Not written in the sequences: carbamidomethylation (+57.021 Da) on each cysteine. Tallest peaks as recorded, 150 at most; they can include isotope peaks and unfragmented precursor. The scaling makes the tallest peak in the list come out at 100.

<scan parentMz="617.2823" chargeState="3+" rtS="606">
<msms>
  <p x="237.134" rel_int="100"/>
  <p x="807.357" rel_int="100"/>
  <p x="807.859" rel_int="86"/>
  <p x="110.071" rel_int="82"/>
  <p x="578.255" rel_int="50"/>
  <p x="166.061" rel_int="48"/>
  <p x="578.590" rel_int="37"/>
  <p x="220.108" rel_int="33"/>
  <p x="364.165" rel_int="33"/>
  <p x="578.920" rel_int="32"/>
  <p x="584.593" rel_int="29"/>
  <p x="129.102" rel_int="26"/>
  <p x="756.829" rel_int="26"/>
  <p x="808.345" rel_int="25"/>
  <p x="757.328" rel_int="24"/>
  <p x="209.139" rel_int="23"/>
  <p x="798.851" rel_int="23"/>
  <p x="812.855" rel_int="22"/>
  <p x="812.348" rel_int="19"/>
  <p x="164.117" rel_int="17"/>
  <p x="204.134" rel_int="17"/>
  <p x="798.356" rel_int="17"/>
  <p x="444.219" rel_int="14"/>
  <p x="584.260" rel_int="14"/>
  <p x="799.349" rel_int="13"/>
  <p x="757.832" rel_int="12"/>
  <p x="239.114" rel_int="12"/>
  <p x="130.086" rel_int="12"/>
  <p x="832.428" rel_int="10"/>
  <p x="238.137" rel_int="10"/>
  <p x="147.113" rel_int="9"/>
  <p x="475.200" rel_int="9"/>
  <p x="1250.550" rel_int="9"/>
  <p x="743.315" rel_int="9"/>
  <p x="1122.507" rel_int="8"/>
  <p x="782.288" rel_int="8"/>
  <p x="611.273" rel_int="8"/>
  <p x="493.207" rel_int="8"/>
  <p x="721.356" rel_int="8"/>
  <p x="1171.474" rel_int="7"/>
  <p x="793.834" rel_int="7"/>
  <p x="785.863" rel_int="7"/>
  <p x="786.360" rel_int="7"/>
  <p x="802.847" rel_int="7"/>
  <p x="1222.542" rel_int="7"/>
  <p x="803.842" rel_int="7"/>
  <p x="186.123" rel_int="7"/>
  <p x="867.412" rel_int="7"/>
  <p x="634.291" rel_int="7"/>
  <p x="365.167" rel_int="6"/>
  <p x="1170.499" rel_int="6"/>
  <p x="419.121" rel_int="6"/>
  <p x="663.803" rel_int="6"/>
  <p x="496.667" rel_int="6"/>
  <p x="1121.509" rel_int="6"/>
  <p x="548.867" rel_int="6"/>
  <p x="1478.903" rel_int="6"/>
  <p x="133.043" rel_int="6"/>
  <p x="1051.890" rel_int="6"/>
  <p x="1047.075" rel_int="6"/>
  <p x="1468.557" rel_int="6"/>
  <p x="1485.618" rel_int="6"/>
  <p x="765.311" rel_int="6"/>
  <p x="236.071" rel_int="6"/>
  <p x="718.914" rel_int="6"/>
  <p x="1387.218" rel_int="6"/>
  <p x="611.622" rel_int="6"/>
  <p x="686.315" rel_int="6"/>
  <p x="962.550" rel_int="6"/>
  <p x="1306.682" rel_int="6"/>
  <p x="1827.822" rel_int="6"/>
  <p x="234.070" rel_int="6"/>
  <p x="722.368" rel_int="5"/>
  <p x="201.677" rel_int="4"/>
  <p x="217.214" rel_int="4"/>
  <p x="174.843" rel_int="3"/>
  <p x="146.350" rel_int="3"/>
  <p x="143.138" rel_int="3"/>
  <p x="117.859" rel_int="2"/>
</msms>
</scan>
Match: VHTGERPYKCEECGK
ID confidence: 99%
PTMs: only the fixed ones
Calculated monoisotopic mass: 1848.8247 Da
Precursor error: +0.2 ppm
Matched intensity: 58%
Order not shown by the fragments: G4-E5, P7-E11
Identified fragments:
immonium H: 110.071
y1-H2O: 129.102
y1-NH3: 130.086
immonium C(cam): 133.043
y1: 147.113
y2-H2O: 186.123
y2: 204.134
a2: 209.139
b2: 237.134
b2 isotope: 238.137
int(HT): 239.114
y3: 364.165
y3 isotope: 365.167
int(CEE): 419.121
int(TGER): 444.219
y4-H2O: 475.200
y4: 493.207
y14+++: 584.260
y14+++ isotope: 584.593
p-H2O+++: 611.273
y10++: 663.803
y12++: 756.829
y12++ isotope: 757.328
y12++ 2nd isotope: 757.832
y13-H2O++: 798.356
y13-H2O++ isotope: 798.851
y13-H2O++ 2nd isotope: 799.349
y13++: 807.357
y13++ isotope: 807.859
y9: 1170.499

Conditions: Experimental condition: run type: standard. Which fragmentation method? HCD. No biological sample was used; the peptides were synthesised.